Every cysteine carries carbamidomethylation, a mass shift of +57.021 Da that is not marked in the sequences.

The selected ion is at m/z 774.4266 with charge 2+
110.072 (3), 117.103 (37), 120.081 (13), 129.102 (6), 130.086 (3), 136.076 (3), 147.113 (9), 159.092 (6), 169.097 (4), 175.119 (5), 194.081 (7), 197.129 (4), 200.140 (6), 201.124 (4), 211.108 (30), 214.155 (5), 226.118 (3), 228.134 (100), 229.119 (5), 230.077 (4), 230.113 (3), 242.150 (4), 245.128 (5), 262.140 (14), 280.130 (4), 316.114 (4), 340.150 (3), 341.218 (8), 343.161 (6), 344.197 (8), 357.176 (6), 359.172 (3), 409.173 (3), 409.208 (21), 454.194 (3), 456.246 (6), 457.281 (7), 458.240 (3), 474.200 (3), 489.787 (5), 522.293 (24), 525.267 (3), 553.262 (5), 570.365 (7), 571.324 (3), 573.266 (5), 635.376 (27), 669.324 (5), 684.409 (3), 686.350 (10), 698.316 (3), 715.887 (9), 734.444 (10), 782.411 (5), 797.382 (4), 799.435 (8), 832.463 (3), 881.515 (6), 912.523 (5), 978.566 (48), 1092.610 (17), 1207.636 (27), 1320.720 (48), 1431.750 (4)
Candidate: VQLDNPFVLLFDK (confidence 99%)
Calculated mass: 1546.8395 Da; Precursor mass error: -0.6 ppm; Matched intensity: 78%; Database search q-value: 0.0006; Source protein: Chaperonin GroEL (groEL, Q0KDR7); Species: Cupriavidus necator; Specificity: one end was not made by the enzyme
Annotated peaks: {"120.081": "immonium F", "129.102": "y1-18", "130.086": "y1-17", "147.113": "y1", "200.140": "a2", "201.124": "LD-28 internal", "211.108": "b2-17", "214.155": "QL-28 internal", "228.134": "b2", "229.119": "LD internal", "230.077": "DN internal", "242.150": "QL internal", "245.128": "PF internal", "262.140": "y2", "341.218": "b3", "343.161": "LDN internal", "344.197": "PFV internal", "357.176": "QLD internal", "359.172": "NPF internal", "409.208": "y3", "456.246": "b4", "457.281": "PFVL internal", "458.240": "NPFV internal", "474.200": "DNPF internal", "489.787": "y8^2+", "522.293": "y4", "553.262": "b5-17", "570.365": "PFVLL internal", "635.376": "y5", "715.887": "y12-18^2+", "734.444": "y6", "797.382": "b7-17", "881.515": "y7", "978.566": "y8", "1092.610": "y9", "1207.636": "y10", "1320.720": "y11", "1431.750": "y12-17"}

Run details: In terms of species, the sample is from Cupriavidus necator H16. Digest: trypsin. The mass spectrometer used was Q Exactive HF, with HCD as the fragmentation method.